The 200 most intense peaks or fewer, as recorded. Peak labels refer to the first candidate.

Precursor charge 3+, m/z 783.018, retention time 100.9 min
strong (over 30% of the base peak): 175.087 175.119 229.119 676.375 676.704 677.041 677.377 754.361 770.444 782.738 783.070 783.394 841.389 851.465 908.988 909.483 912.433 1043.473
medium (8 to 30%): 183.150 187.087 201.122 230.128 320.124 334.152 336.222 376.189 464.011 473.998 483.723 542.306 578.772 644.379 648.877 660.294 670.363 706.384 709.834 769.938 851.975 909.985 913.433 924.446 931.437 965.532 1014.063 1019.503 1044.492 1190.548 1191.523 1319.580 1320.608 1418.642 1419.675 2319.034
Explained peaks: y1 at 175.12, y7 at 754.36, y8 at 841.39, y9 at 912.43, y10 at 1043.47, y11 at 1190.55, y12 at 1319.58, y12 2+ at 660.29, y13 at 1418.64, y13 2+ at 709.83, b2 at 229.12, a2 at 201.12, internal VEF at 376.19, y9 13C at 913.43
Possible identities:
- LDAWDEAQVEFMASHGNEAAR	0.90
Modified residues: none
Monoisotopic mass: 2346.0335 Da
Explained intensity: 24%
Bond coverage: 9 of 20
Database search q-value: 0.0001
Taxon: Mus musculus
Observed mass: 2346.032 Da

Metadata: The sample comes from Mus musculus. Protease used: trypsin. Setup: Orbitrap Exploris 480, HCD.